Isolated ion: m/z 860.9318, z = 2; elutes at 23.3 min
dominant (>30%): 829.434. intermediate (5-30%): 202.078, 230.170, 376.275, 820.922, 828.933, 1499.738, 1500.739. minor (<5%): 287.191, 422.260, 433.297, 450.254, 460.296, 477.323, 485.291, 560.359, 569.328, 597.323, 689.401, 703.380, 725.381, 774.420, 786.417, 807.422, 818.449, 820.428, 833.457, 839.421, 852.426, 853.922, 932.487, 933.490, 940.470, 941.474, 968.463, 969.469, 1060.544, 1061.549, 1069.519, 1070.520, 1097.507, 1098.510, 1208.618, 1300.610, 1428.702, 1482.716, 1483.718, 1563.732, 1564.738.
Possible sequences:
- [+229.1629]-GYFQNEEM[+15.9949]TK[+229.1629] (90%)
Mods: a TMT 6/10/11-plex tag on the N-terminus, oxidation on M8 and a TMT 6/10/11-plex tag on K10
Calculated monoisotopic mass: 1719.8544 Da
Error: -3.1 ppm
Share of listed intensity explained: 32%
Backbone bonds with an ion: 9 of 9
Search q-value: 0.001
Measured neutral mass: 1719.849 Da
Order taken from the database: none
Peak identities: 230.170 -> intact tag | 287.191 -> b1 | 376.275 -> y1 | 422.260 -> a2 | 450.254 -> b2 | 460.296 -> y2-NH3 | 477.323 -> y2 | 560.359 -> y3-CH4SO | 569.328 -> a3 | 597.323 -> b3 | 689.401 -> y4-CH4SO | 725.381 -> b4 | 818.449 -> y5-CH4SO | 828.933 -> p-CH4SO^2+ | 839.421 -> b5 | 852.426 -> p-NH3^2+ | 932.487 -> y6-CH4SO | 940.470 -> a6 | 941.474 -> a6 iso1 | 968.463 -> b6 | 969.469 -> b6 iso1 | 1060.544 -> y7-CH4SO | 1061.549 -> y7-CH4SO iso1 | 1069.519 -> a7 | 1070.520 -> a7 iso1 | 1097.507 -> b7

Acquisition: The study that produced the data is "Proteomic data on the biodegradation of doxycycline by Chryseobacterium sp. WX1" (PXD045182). This one is from Chryseobacterium sp. P567. Peptides were produced with trypsin as the protease. Note that the data were acquired on Orbitrap Exploris 480 with HCD fragmentation.